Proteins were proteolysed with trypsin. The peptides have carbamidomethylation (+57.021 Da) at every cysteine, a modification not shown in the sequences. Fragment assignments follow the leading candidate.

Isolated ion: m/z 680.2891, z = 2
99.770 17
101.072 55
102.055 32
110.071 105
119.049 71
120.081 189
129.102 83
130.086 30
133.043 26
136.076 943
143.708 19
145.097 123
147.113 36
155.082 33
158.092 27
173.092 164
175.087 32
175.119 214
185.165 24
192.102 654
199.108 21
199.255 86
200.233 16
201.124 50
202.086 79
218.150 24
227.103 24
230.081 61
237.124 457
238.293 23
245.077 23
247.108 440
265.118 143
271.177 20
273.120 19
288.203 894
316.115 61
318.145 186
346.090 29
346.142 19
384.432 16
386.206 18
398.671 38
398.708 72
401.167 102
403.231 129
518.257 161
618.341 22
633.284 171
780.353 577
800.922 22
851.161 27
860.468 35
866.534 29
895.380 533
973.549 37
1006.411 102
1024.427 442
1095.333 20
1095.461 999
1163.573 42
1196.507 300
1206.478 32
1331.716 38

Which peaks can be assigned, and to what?
175.119 [y1]; 288.203 [y2]; 403.231 [y3]; 518.257 [y4]; 633.284 [y5]; 780.353 [y6]; 895.380 [y7]; 1024.427 [y8]; 1095.461 [y9]; 1196.507 [y10]; 265.118 [b2]; 158.092 [y1-NH3]; 271.177 [y2-NH3]; 386.206 [y3-NH3]; 1006.411 [y8-H2O]; 247.108 [b2-H2O]; 318.145 [b3-H2O]; 237.124 [a2]; 145.097 [internal TA-CO]; 155.082 [internal TA-H2O]; 173.092 [internal TA]; 245.077 [internal ED]; 316.115 [internal AED]; 346.090 [internal DDD]; 102.055 [imm(E)]; 120.081 [imm(F)]; 136.076 [imm(Y)]

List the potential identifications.
1) YTAEDFDDDLR [0.99]

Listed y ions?
y1, y2, y3, y4, y5, y6, y7, y8, y9 and y10.

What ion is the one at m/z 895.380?
The ion at m/z 895.380 is y7, corresponding to the last 7 residues (DFDDDLR), charge 1+.

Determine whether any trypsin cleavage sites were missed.
No.